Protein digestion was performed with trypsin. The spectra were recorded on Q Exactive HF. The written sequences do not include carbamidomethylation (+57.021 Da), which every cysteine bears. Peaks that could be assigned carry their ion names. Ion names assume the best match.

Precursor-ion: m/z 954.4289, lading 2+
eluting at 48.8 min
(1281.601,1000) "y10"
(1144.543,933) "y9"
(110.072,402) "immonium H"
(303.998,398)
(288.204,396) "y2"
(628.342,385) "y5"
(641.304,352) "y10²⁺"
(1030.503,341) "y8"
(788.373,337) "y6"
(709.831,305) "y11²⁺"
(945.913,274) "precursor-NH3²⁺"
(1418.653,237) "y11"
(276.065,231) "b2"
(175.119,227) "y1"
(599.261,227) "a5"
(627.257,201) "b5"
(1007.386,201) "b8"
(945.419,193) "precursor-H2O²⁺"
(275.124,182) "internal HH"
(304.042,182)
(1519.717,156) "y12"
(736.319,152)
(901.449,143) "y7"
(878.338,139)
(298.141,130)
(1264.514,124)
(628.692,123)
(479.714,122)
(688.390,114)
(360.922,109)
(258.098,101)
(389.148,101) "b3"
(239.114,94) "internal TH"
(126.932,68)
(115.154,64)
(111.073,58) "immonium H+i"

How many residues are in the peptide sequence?
Number of residues: 15.

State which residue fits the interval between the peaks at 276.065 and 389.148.
The step is 113.083; leucine or isoleucine (L/I) has residue mass 113.084 and matches it.

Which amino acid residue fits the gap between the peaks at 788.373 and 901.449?
That is a gap of 113.076, so it matches leucine or isoleucine (L/I) (residue mass 113.084).

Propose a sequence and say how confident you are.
{"DCITHHNEICPNEIR": "confident"}

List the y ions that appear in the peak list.
y1, y2, y5, y6, y7, y8, y9, y10, y11 and y12.

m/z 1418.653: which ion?
m/z 1418.653 = y11; the last 11 residues (HHNEICPNEIR), charge 1+.

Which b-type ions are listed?
b2, b3, b5 and b8.

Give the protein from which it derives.
GDP-L-fucose synthase (fcl, A0AAI8MNL3), residues 261 to 275.